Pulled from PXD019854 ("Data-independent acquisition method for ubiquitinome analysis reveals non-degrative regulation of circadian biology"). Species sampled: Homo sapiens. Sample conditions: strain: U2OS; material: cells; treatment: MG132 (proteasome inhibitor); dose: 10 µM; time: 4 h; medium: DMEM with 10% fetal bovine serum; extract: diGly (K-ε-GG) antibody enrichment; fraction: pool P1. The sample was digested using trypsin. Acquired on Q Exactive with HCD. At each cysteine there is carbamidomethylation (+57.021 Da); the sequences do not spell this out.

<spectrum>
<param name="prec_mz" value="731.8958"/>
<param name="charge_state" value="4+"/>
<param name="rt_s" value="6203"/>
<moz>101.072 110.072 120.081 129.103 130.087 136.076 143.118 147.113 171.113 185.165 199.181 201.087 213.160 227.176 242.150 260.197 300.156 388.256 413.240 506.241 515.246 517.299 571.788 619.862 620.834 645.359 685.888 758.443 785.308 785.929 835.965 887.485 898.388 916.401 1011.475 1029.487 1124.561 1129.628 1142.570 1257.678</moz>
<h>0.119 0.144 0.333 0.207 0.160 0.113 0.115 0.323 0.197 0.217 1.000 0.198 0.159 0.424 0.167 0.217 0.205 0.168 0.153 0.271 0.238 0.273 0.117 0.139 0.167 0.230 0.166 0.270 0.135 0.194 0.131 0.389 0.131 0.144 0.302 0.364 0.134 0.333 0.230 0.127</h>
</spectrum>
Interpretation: LLCEHQFTIIVAELQK[GG]ELQEQLK 99%
PTMs: a diglycine remnant of ubiquitin on K16; Theoretical neutral mass: 2923.5477 Da; Precursor mass error: +2.2 ppm; Cleavages seen: 14 of 22; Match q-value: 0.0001; Source protein: Nuclear pore complex protein Nup155 (NUP155, O75694); Location: 797-819; Organism: Homo sapiens; Measured neutral mass: 2923.554 Da; Order taken from the database: C3-T8, I10-V11, A12-E13
Fragment annotation: 101.072 is immonium Q | 110.072 is immonium H | 120.081 is immonium F | 129.103 is y(1)-H2O | 130.087 is y(1)-NH3 | 143.118 is int(VA-CO) | 147.113 is y(1) | 171.113 is int(VA) | 185.165 is int(IV-CO) | 199.181 is a(2) | 201.087 is int(AE) | 213.160 is int(IV) | 227.176 is b(2) | 242.150 is int(LQ) | 260.197 is y(2) | 300.156 is int(VAE) | 388.256 is y(3) | 413.240 is int(IVAE) | 506.241 is b(8)-H2O 2+ | 515.246 is b(8) 2+ | 517.299 is y(4) | 571.788 is b(9) 2+ | 620.834 is y(9)-NH3 2+ | 645.359 is y(5) | 685.888 is y(10) 2+ | 758.443 is y(6) | 785.929 is y(12) 2+ | 887.485 is y(7) | 1011.475 is b(8)-H2O | 1029.487 is b(8) | 1124.561 is b(9)-H2O | 1129.628 is y(8) | 1142.570 is b(9) | 1257.678 is y(9)